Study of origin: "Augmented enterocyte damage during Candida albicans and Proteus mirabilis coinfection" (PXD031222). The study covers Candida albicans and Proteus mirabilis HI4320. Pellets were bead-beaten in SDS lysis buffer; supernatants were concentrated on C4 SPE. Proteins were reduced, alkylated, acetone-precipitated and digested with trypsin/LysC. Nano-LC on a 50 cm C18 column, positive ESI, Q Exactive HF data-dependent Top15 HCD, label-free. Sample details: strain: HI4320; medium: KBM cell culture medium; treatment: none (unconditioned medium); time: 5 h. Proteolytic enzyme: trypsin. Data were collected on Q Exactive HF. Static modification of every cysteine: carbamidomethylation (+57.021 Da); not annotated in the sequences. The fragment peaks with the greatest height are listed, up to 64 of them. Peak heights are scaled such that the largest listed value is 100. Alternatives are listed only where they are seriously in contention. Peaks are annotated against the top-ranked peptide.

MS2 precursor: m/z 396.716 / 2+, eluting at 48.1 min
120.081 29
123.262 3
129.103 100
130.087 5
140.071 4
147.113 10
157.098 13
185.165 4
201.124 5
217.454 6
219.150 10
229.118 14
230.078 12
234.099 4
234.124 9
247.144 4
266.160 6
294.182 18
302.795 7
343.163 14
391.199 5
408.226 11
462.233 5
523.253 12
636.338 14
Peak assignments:
* 147.113 = y1 +K
* 294.182 = y2 +F
* 408.226 = y3 +N
* 523.253 = y4 +D
* 636.338 = y5 +L
* 157.098 = b2 +GV
* 130.087 = y1-NH3
* 391.199 = y3-NH3
* 129.103 = a2
* 201.124 = int. LD-CO
* 229.118 = int. LD
* 230.078 = int. DN
* 343.163 = int. LDN
* 120.081 = F immonium
Matches:
1) GVLDNFK (confidence 0.99)
Modified residues: none; Backbone bonds with an ion: 5 of 6